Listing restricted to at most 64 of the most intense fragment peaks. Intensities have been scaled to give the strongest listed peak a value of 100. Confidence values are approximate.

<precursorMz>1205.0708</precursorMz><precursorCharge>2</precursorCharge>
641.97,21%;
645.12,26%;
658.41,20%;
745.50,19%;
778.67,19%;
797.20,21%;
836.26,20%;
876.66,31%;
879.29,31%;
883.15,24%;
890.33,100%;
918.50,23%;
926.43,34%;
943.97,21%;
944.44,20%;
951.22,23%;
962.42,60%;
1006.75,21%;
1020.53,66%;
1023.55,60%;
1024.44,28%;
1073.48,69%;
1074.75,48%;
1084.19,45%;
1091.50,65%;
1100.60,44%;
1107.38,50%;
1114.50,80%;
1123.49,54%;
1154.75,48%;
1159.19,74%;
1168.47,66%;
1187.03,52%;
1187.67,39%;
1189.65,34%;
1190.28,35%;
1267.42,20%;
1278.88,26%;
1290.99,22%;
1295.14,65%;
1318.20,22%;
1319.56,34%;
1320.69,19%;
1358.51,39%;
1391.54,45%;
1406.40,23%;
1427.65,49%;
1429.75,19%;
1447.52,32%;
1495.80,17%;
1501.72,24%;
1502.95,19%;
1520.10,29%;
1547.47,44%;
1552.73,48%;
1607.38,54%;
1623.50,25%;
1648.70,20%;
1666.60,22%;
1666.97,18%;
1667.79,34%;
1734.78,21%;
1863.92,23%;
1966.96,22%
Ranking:
  TLSSSAQTSVEIDSLFEGIDFY (90%)
Bonds covered: 7 of 21
Termini: one end was not made by the enzyme
Residues whose order the peaks leave open: T1-Q7, T8-V10, I12-D13, E17-Y22
Labelled peaks: 658.41: b7-NH3+ | 890.33: y7+ | 944.44: b10-H2O+ | 962.42: b10+ | 1091.50: b11+ | 1319.56: b13+ | 1320.69: b13+ 13C | 1406.40: b14+ | 1429.75: y12-H2O+ | 1447.52: y12+ | 1501.72: b15-H2O+ | 1648.70: b16-H2O+ | 1666.60: b16+ | 1734.78: y15+

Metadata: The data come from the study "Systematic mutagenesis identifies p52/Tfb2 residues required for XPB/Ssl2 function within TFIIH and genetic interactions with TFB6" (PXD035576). Species of origin: Saccharomyces cerevisiae. Recorded for this sample: material: Rad3-protein A immunoprecipitate (TFIIH) from whole-cell extract; medium: CSM minus leucine; extract: IgG pull-down, TEV elution, trypsin digest. Digestion protease: trypsin. Recorded on Orbitrap Eclipse. Expect fragment mass errors of up to 0.5 m/z.